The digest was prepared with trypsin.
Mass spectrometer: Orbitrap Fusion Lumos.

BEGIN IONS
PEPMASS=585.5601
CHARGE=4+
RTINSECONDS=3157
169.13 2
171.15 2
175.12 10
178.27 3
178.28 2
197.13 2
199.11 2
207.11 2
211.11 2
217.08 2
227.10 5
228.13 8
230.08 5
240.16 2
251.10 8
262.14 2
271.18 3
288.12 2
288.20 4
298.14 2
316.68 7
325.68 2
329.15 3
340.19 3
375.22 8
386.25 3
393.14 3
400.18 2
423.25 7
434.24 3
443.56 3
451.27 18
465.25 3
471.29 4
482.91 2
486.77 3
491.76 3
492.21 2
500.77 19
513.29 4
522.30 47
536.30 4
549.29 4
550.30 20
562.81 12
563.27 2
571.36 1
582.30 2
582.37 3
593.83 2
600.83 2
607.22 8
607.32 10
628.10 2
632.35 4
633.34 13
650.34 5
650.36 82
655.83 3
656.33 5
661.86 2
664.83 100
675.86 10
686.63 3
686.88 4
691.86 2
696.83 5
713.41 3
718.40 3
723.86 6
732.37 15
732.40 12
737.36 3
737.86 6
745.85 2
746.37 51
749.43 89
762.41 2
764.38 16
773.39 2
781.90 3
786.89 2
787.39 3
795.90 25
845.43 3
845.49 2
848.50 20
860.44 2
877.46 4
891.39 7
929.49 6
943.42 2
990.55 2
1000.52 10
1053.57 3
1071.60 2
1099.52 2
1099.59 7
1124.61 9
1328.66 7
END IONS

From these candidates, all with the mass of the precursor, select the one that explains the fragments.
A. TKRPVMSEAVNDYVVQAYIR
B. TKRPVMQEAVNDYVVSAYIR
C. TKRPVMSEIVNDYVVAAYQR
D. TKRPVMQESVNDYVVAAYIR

Answer: A
Matched b and y ions stand at 25 for A, 7 for B, 6 for C and 7 for D.

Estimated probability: 99%
Labelled peaks:
175.12  y1
288.20  y2
451.27  y3
522.30  y4
650.36  y5
325.68  y5^2
749.43  y6
375.22  y6^2
848.50  y7
386.25  b3
582.37  b5
713.41  b6
929.49  b8
465.25  b8^2
1000.52  b9
500.77  b9^2
1099.59  b10
550.30  b10^2
607.32  b11^2
1328.66  b12
664.83  b12^2
443.56  b12^3
746.37  b13^2
795.90  b14^2
845.43  b15^2
271.18  y2-NH3
434.24  y3-NH3
633.34  y5-NH3
732.40  y6-NH3
491.76  b9-H2O^2
655.83  b12-H2O^2
656.33  b12-NH3^2
737.36  b13-H2O^2
737.86  b13-NH3^2
786.89  b14-H2O^2
787.39  b14-NH3^2
1071.60  a10
169.13  int. PV-CO
197.13  int. PV
217.08  int. SE
228.13  int. VQ
230.08  int. ND
288.12  int. SEA
329.15  int. VND
393.14  int. NDY
400.18  int. AVND
492.21  int. VNDY